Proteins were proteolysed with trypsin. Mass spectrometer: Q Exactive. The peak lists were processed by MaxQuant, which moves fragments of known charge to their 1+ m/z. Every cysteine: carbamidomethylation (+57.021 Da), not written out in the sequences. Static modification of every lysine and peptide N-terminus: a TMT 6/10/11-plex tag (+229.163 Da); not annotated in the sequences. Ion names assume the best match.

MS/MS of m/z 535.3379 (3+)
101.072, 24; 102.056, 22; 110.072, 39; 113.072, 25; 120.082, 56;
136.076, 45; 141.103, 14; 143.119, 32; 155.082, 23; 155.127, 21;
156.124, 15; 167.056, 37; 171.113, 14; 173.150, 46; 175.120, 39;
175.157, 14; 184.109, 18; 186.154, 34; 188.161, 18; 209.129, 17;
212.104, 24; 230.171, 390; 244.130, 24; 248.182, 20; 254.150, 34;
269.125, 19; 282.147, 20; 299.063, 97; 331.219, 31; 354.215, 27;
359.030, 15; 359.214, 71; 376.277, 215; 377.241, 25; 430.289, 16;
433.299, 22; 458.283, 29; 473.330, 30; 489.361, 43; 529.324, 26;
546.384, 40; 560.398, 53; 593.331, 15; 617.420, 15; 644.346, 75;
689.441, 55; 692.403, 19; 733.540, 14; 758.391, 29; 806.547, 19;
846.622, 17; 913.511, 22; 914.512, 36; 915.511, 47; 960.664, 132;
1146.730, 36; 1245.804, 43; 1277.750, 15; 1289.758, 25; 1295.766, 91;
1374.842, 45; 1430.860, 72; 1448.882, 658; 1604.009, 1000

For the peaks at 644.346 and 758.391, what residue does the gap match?
It works out to 114.045, which fits asparagine (N) (residue mass 114.043).

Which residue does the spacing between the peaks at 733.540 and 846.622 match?
Spacing 113.082 -> leucine or isoleucine (L/I), residue mass 113.084.

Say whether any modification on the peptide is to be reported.
No, nothing to report.

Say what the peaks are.
prec (1604.009), intact tag (230.171), y1 (376.277), y4 (960.664), b4 (644.346), b1 (359.214), y7 (1245.804), y6 (1146.730), a1 (331.219), b2 (458.283), b5 (758.391), b3 (529.324), Imm-E (102.056), y3 (846.622), a2 (430.289), y2 (733.540)

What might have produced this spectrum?
EVADNLKK (99%)

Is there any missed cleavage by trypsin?
1 in total, after K7.

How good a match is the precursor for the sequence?
The error is +0.3 ppm relative to the theoretical m/z of 535.3377.